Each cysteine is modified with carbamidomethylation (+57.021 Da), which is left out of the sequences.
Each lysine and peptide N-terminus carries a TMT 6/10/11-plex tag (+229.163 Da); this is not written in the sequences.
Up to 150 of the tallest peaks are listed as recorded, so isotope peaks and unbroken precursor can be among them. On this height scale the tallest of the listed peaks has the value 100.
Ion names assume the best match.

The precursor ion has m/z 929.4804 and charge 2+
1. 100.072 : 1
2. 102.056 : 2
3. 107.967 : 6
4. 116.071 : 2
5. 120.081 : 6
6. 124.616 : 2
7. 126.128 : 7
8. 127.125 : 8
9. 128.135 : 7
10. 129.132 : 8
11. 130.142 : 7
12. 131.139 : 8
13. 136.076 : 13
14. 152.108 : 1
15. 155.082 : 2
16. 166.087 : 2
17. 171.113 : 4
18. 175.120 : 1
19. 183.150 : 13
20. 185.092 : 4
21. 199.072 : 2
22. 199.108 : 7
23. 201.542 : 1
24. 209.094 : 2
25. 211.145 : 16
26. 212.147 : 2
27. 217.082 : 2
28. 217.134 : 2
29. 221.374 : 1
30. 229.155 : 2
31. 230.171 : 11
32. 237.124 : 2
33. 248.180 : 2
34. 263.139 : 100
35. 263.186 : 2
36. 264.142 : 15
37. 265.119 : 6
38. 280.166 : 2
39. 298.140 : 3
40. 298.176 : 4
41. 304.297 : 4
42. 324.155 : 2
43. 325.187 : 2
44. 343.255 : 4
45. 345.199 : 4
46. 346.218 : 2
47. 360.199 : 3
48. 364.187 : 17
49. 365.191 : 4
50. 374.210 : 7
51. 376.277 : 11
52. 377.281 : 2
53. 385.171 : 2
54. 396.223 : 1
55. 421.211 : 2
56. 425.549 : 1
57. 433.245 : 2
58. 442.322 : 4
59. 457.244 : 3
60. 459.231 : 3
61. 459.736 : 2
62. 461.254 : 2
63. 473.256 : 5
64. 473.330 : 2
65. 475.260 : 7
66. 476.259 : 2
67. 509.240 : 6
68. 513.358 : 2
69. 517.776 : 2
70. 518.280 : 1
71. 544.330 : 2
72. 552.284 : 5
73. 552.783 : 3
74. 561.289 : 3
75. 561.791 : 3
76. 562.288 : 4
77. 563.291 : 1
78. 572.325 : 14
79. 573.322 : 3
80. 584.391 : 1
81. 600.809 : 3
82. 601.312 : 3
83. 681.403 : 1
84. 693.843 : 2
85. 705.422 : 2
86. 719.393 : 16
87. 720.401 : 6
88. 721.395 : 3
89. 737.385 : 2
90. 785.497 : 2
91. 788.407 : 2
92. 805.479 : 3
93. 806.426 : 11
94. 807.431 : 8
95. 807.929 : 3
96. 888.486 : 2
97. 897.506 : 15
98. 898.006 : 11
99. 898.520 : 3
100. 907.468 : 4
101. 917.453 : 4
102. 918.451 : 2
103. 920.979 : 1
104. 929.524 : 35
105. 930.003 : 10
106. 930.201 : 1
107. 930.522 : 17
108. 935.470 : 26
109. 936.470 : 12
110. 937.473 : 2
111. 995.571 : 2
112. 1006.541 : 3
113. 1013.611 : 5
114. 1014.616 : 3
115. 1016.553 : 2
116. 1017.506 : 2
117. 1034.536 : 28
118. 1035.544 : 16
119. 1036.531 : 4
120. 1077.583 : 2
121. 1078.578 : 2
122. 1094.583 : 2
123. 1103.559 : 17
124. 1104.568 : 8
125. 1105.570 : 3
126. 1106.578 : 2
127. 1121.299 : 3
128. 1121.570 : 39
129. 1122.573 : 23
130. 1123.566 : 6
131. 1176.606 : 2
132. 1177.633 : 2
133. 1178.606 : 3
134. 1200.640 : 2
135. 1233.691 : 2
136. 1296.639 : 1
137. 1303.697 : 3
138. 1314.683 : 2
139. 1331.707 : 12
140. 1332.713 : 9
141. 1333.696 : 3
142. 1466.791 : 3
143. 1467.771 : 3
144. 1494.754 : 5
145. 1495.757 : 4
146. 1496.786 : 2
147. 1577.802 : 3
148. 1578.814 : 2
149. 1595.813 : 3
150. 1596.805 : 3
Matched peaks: y1 = 166.087, y2 = 263.139, y3 = 364.187, y6 = 737.385, b1 = 345.199, b2 = 473.256, b3 = 572.325, b4 = 719.393, b5 = 806.426, b6 = 935.470, b7 = 1034.536, b8 = 1121.570, b10 = 1331.707, b12 = 1595.813, y4-H2O = 509.240, b6-H2O = 917.453, b7-NH3 = 1017.506, b8-H2O = 1103.559, b10-NH3 = 1314.683, b12-H2O = 1577.802, a3 = 544.330, a6 = 907.468, a7 = 1006.541, internal-TP-CO = 171.113, internal-PL-CO = 183.150, internal-SP = 185.092, internal-SE-H2O = 199.072, internal-TP = 199.108, internal-PL = 211.145, internal-SE = 217.082, internal-YT-CO = 237.124, internal-YT = 265.119, internal-SPL-H2O = 280.166, internal-SPL = 298.176, internal-PLY = 374.210, E immonium = 102.056, F immonium = 120.081, Y immonium = 136.076, intact tag = 230.171, reporter = 126.128, reporter = 127.125, reporter = 128.135, reporter = 129.132, reporter = 130.142, reporter = 131.139, internal-PL isotope = 212.147, y2 isotope = 264.142, y3 isotope = 365.191, b4 isotope = 720.401, b5 isotope = 807.431, b6-H2O isotope = 918.451, b6 isotope = 936.470, b6 2nd isotope = 937.473, b7 isotope = 1035.544, b8-H2O isotope = 1104.568, b8-H2O 2nd isotope = 1105.570, b8-H2O 3rd isotope = 1106.578, b8 isotope = 1122.573, b8 2nd isotope = 1123.566, b10 isotope = 1332.713, b12-H2O isotope = 1578.814, b12 isotope = 1596.805
Possible peptides:
1. DQVFSEVSPLYTPF	0.99
PTMs: only the fixed ones
Molecular formula: C85[13C]4H129N16[15N]O26
Cleavages seen: 12 of 13
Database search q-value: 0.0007
Order taken from the database: P9-L10

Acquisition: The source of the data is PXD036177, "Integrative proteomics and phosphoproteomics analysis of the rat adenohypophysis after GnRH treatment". The sample was prepared from Rattus norvegicus. Sample details: material: adenohypophysis; multiplexed conditions: negative control and GnRH (gonadorelin) treated. The protease used was trypsin. Mass spectrometer Q Exactive HF, fragmentation HCD.